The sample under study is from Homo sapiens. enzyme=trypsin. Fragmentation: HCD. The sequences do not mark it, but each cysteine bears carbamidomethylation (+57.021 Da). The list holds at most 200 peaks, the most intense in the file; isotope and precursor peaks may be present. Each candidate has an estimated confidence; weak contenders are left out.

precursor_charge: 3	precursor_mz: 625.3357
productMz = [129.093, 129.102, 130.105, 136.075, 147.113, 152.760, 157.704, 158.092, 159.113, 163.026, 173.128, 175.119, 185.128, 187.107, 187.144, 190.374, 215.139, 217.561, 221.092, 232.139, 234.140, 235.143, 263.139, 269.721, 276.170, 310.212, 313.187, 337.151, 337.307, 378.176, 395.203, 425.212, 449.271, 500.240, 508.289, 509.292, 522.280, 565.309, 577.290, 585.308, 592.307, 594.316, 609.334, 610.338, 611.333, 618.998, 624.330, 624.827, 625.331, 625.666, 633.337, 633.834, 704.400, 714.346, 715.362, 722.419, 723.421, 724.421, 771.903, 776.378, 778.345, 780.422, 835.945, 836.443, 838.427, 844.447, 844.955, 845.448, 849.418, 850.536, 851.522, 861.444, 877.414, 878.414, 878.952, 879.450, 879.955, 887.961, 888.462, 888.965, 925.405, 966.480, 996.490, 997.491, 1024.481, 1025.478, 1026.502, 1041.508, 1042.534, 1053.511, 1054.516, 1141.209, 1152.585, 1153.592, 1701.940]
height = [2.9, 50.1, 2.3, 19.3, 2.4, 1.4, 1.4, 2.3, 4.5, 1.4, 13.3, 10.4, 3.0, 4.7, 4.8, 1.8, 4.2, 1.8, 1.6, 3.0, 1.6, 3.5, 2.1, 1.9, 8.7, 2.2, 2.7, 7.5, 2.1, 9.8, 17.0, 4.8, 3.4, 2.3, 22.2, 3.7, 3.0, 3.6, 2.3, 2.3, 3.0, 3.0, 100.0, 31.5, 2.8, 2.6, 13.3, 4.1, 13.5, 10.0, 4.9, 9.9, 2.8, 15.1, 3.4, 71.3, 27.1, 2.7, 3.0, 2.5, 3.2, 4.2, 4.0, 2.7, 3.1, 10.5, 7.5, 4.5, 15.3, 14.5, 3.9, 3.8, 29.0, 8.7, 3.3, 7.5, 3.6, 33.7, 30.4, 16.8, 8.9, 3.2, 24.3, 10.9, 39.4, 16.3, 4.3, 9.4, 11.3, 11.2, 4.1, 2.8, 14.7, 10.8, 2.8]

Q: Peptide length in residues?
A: It has 15 residues.

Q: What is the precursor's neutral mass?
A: Neutral mass = 3 × (m/z − 1.00728) = 1872.985 Da.

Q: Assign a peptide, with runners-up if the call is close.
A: VSQNREYFKITLYGR
Est. probability: 99%
Alternative assignments: none in contention

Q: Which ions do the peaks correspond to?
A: 175.119 is y(1), 232.139 is y(2), 395.203 is y(3), 508.289 is y(4), 609.334 is y(5), 722.419 is y(6), 780.422 is y(12)++, 844.447 is y(13)++, 887.961 is y(14)++, 187.107 is b(2), 585.308 is b(5), 714.346 is b(6), 877.414 is b(7), 1024.481 is b(8), 1152.585 is b(9), 633.337 is b(10)++, 158.092 is y(1)-NH3, 378.176 is y(3)-NH3, 592.307 is y(5)-NH3, 704.400 is y(6)-H2O, 771.903 is y(12)-NH3++, 878.952 is y(14)-H2O++, 879.450 is y(14)-NH3++, 159.113 is a(2), 849.418 is a(7), 996.490 is a(8), 625.331 is parent+++, 187.144 is internal IT-CO, 215.139 is internal IT, 221.092 is internal YG, 276.170 is internal FK, 136.075 is immonium Y, 509.292 is y(4) isotope, 610.338 is y(5) isotope, 625.666 is parent+++ isotope, 723.421 is y(6) isotope, 724.421 is y(6) 2nd isotope, 844.955 is y(13)++ isotope, 878.414 is b(7) isotope, 879.955 is y(14)-NH3++ isotope, 888.462 is y(14)++ isotope, 888.965 is y(14)++ 2nd isotope, 997.491 is a(8) isotope, 1025.478 is b(8) isotope, 1153.592 is b(9) isotope

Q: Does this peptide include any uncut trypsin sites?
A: Missed sites: 2, after R5 and K9.